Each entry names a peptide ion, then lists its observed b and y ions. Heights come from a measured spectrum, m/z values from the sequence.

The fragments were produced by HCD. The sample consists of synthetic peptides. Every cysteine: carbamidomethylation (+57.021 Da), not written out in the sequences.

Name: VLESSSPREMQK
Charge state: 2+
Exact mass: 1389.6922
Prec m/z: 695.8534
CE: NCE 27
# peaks
589.777	100.00 "y(10)(2+)"
1178.547	74.85 "y(10)"
213.160	73.97 "b(2)"
646.319	72.12 "y(11)(2+)"
1049.504	59.33 "y(9)"
525.256	39.53 "y(9)(2+)"
788.408	38.18 "y(6)"
962.472	29.47 "y(8)"
875.440	27.37 "y(7)"
147.113	22.64 "y(1)"
1244.594	21.25 "b(11)"
342.202	19.43 "b(3)"
1116.535	12.84 "b(10)"
406.212	9.89 "y(3)"
429.234	9.24 "b(4)"
275.171	8.61 "y(2)"
985.495	8.54 "b(9)"
622.801	4.82 "b(11)(2+)"
1291.631	4.64 "y(11)"
481.740	3.66 "y(8)(2+)"
516.266	2.80 "b(5)"
856.452	2.43 "b(8)"
691.356	2.30 "y(5)"
535.254	1.99 "y(4)"
558.771	1.83 "b(10)(2+)"
438.224	1.65 "y(7)(2+)"

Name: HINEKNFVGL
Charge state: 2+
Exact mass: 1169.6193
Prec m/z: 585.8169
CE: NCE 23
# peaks
491.759	100.00 "b(8)(2+)"
920.484	83.01 "y(8)"
251.150	57.03 "b(2)"
1033.568	20.21 "y(9)"
442.225	17.70 "b(7)(2+)"
520.270	17.42 "b(9)(2+)"
883.442	14.43 "b(7)"
622.331	10.75 "b(5)"
494.236	9.92 "b(4)"
288.192	8.83 "y(3)"
189.123	8.20 "y(2)"
982.510	8.07 "b(8)"
806.441	4.59 "y(7)"
677.398	4.27 "y(6)"
736.374	3.95 "b(6)"
365.193	3.83 "b(3)"
549.303	2.92 "y(5)"
435.260	2.71 "y(4)"
517.287	2.18 "y(9)(2+)"
132.102	1.95 "y(1)"

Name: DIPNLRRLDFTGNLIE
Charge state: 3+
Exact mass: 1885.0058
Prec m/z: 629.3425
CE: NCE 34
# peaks
756.900	100.00 "b(13)(2+)"
813.442	78.08 "b(14)(2+)"
148.060	66.06 "y(1)"
869.984	19.96 "b(15)(2+)"
699.878	16.30 "b(12)(2+)"
547.309	15.26 "b(9)(2+)"
261.145	14.56 "y(2)"
229.118	12.19 "b(2)"
829.455	5.64 "y(14)(2+)"
620.844	5.24 "b(10)(2+)"

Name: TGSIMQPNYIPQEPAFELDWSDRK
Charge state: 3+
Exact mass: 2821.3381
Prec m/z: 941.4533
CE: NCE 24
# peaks
1103.034	100.00 "y(18)(2+)"
859.413	54.15 "y(14)(2+)"
618.292	20.02 "b(6)"
1232.584	13.62 "y(20)(2+)"
1717.818	13.31 "y(14)"
682.336	12.37 "y(11)(2+)"
359.193	10.52 "b(4)"
490.233	9.75 "b(5)"
246.108	8.96 "b(3)"
1105.535	8.59 "b(10)"
915.955	8.42 "y(15)(2+)"
1167.063	7.79 "y(19)(2+)"
1363.664	7.29 "y(11)"
691.352	6.98 "y(5)"
303.214	5.88 "y(2)"
992.451	3.88 "b(9)"
997.486	3.78 "y(16)(2+)"
1054.508	3.25 "y(17)(2+)"
919.463	3.18 "y(7)"
806.379	3.18 "y(6)"
1048.506	2.44 "y(8)"
746.857	2.27 "y(12)(2+)"
598.291	2.11 "y(9)(2+)"
829.387	2.07 "b(8)"
1195.574	1.94 "y(9)"
1492.707	1.79 "y(12)"
159.076	1.70 "b(2)"
346.180	1.68 "y(5)(2+)"
715.344	1.57 "b(7)"
505.273	1.41 "y(4)"
1459.689	1.31 "b(13)"
810.886	1.15 "y(13)(2+)"
1266.611	1.11 "y(10)"
1330.646	0.72 "b(12)"
1332.642	0.64 "y(22)(2+)"
418.241	0.59 "y(3)"
147.113	0.47 "y(1)"

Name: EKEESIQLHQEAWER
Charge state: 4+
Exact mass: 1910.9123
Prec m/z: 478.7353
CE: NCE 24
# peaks
598.794	100.00 "y(9)(2+)"
534.765	59.23 "y(8)(2+)"
478.223	45.26 "y(7)(2+)"
490.241	43.19 "y(3)"
655.336	22.61 "y(10)(2+)"
603.262	21.33 "b(5)"
818.379	20.37 "y(6)"
304.162	17.35 "y(2)"
690.321	12.94 "y(5)"
561.278	12.05 "y(4)"
676.328	9.11 "b(11)(2+)"
175.119	8.31 "y(1)"
955.438	7.98 "y(7)"
437.226	6.01 "y(10)(3+)"
698.852	4.94 "y(11)(2+)"
594.964	4.58 "y(14)(3+)"
399.532	4.41 "y(9)(3+)"
245.624	3.86 "y(3)(2+)"
711.847	3.34 "b(12)(2+)"
716.346	2.77 "b(6)"
516.230	2.77 "b(4)"
258.145	2.25 "b(2)"
387.187	1.77 "b(3)"
451.221	1.51 "b(11)(3+)"
409.693	1.40 "y(6)(2+)"
552.266	1.32 "y(13)(3+)"
358.677	1.16 "b(6)(2+)"
466.237	0.95 "y(11)(3+)"
1068.522	0.89 "y(8)"
611.807	0.86 "b(10)(2+)"
422.706	0.71 "b(7)(2+)"
302.135	0.67 "b(5)(2+)"
281.143	0.62 "y(4)(2+)"

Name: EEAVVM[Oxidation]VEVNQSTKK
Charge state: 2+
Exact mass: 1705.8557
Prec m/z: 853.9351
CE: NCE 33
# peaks
330.130	100.00 "b(3)"
1032.568	69.34 "y(9)"
1179.604	67.77 "y(10)"
1278.672	64.21 "y(11)"
933.500	63.43 "y(8)"
429.198	45.14 "b(4)"
804.457	43.14 "y(7)"
259.092	41.60 "b(2)"
705.389	32.35 "y(6)"
639.840	23.86 "y(11)(2+)"
590.306	23.14 "y(10)(2+)"
463.287	20.15 "y(4)"
689.374	17.60 "y(12)(2+)"
724.893	12.01 "y(13)(2+)"
528.266	11.10 "b(5)"
275.208	10.90 "y(2)"
376.255	10.12 "y(3)"
675.302	9.88 "b(6)"
147.113	7.04 "y(1)"
1377.741	6.14 "y(12)"
591.346	5.12 "y(5)"
1448.778	4.97 "y(13)"

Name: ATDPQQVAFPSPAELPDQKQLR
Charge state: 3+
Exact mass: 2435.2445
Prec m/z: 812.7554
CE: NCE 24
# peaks
813.436	100.00 "y(14)(2+)"
848.954	72.02 "y(15)(2+)"
739.902	62.45 "y(13)(2+)"
898.489	30.15 "y(16)(2+)"
884.495	17.80 "y(7)"
962.518	15.95 "y(17)(2+)"
647.859	15.56 "y(11)(2+)"
641.289	11.32 "b(6)"
442.751	8.23 "y(7)(2+)"
811.394	7.87 "b(8)"
958.463	7.14 "b(9)"
513.230	5.78 "b(5)"
499.293	4.93 "y(8)(2+)"
1075.074	4.46 "y(19)(2+)"
1294.711	3.10 "y(11)"
997.579	2.94 "y(8)"
1478.796	2.92 "y(13)"
1026.547	2.84 "y(18)(2+)"
288.119	2.81 "b(3)"
691.375	2.46 "y(12)(2+)"
385.172	2.30 "b(4)"
1132.587	1.65 "y(20)(2+)"
175.119	1.61 "y(1)"
173.092	1.49 "b(2)"
1126.621	1.30 "y(9)"
1381.743	1.17 "y(12)"
416.262	1.14 "y(3)"
563.814	1.06 "y(9)(2+)"
336.711	1.00 "y(5)(2+)"
1197.659	0.88 "y(10)"
288.203	0.71 "y(2)"
1142.548	0.68 "b(11)"
1439.680	0.60 "b(14)"

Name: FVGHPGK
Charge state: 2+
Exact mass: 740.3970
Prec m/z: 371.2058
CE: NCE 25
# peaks
495.267	100.00 "y(5)"
301.187	63.13 "y(3)"
594.336	38.75 "y(6)"
247.144	23.29 "b(2)"
147.113	7.43 "y(1)"
441.224	6.21 "b(4)"

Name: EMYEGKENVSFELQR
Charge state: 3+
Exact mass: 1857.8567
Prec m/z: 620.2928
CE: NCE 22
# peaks
799.894	100.00 "y(13)(2+)"
779.405	87.70 "y(6)"
692.373	66.21 "y(5)"
653.841	65.04 "y(11)(2+)"
545.304	49.66 "y(4)"
718.362	43.75 "y(12)(2+)"
416.262	26.46 "y(3)"
261.090	21.81 "b(2)"
390.206	20.79 "y(6)(2+)"
346.690	18.55 "y(5)(2+)"
303.178	8.96 "y(2)"
981.398	6.48 "b(8)"
540.737	5.74 "b(9)(2+)"
175.119	5.42 "y(1)"
584.253	4.93 "b(10)(2+)"
625.330	4.38 "y(10)(2+)"
439.740	4.13 "y(7)(2+)"
878.473	4.09 "y(7)"
865.414	3.48 "y(14)(2+)"
424.154	3.29 "b(3)"
1080.467	2.77 "b(9)"
491.203	2.63 "b(8)(2+)"
722.308	2.31 "b(12)(2+)"
553.196	2.25 "b(4)"
1121.559	1.68 "y(9)"
992.516	1.60 "y(8)"
1167.499	1.39 "b(10)"
273.156	1.33 "y(4)(2+)"
208.634	0.95 "y(3)(2+)"
867.355	0.80 "b(7)"
610.218	0.64 "b(5)"

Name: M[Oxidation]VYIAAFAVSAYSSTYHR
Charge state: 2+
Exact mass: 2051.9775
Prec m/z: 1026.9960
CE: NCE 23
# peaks
1071.485	100.00 "y(9)"
1241.591	59.52 "y(11)"
982.507	56.05 "b(9)"
984.453	49.24 "y(8)"
883.438	48.68 "b(8)"
812.401	48.46 "b(7)"
913.416	44.92 "y(7)"
1170.554	43.73 "y(10)"
410.174	41.65 "b(3)"
665.333	39.58 "b(6)"
594.296	25.95 "b(5)"
523.258	25.44 "b(4)"
1459.696	24.62 "y(13)"
750.353	23.82 "y(6)"
1388.659	23.69 "y(12)"
1530.734	19.41 "y(14)"
903.944	15.15 "y(16)(2+)"
175.119	14.36 "y(1)"

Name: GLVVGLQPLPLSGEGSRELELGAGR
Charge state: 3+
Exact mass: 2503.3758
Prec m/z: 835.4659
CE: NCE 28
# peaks
919.492	100.00 "y(18)(2+)"
1068.574	37.94 "y(21)(2+)"
270.181	21.03 "b(3)"
983.521	17.70 "y(19)(2+)"
814.424	10.54 "y(16)(2+)"
1118.108	10.41 "y(22)(2+)"
1040.063	9.97 "y(20)(2+)"
539.355	6.33 "b(6)"
171.113	4.60 "b(2)"
426.271	4.28 "b(5)"
369.250	3.88 "b(4)"
667.414	3.23 "b(7)"
473.283	2.34 "y(5)"
870.966	2.09 "y(17)(2+)"
709.355	1.44 "y(14)(2+)"
1167.642	1.40 "y(23)(2+)"
572.807	1.00 "y(11)(2+)"
665.839	0.98 "y(13)(2+)"
715.410	0.60 "y(7)"
175.119	0.57 "y(1)"
1144.607	0.51 "y(11)"
765.897	0.44 "y(15)(2+)"
360.199	0.35 "y(4)"
844.452	0.29 "y(8)"

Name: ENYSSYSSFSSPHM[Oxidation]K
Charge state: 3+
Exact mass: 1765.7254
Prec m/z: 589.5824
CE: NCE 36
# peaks
528.260	100.00 "y(4)"
702.324	78.52 "y(6)"
244.093	53.27 "b(2)"
1023.456	48.97 "y(9)"
294.148	44.80 "y(2)"
431.207	40.41 "y(3)"
849.392	33.67 "y(7)"
615.292	29.74 "y(5)"
936.424	28.83 "y(8)"
147.113	25.37 "y(1)"
407.156	21.55 "b(3)"
512.232	12.99 "y(9)(2+)"
264.634	11.61 "y(4)(2+)"
468.716	3.73 "y(8)(2+)"

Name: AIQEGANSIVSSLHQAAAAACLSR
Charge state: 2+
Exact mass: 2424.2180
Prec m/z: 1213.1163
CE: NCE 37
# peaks
1155.569	100.00 "y(11)"
1442.717	94.73 "y(14)"
1018.510	80.13 "y(10)"
890.451	78.81 "y(9)"
1541.785	67.24 "y(15)"
819.414	50.10 "y(8)"
748.377	44.95 "y(7)"
677.340	41.67 "y(6)"
1355.685	37.74 "y(13)"
175.119	34.16 "y(1)"
313.187	31.15 "b(3)"
606.303	28.10 "y(5)"
1268.653	27.73 "y(12)"
185.128	27.03 "b(2)"
771.363	26.25 "b(8)"
535.266	23.91 "y(4)"
1741.901	16.43 "y(17)"
442.230	16.17 "b(4)"
262.151	15.28 "y(2)"
499.251	15.00 "b(5)"
1654.869	14.98 "y(16)"
375.235	13.49 "y(3)"
570.288	13.12 "b(6)"
1855.944	12.66 "y(18)"
678.346	10.56 "y(13)(2+)"
1157.580	10.24 "b(12)"
1984.003	9.09 "y(20)"
963.994	6.90 "y(19)(2+)"
684.331	6.86 "b(7)"
839.431	6.80 "b(17)(2+)"
983.516	5.87 "b(10)"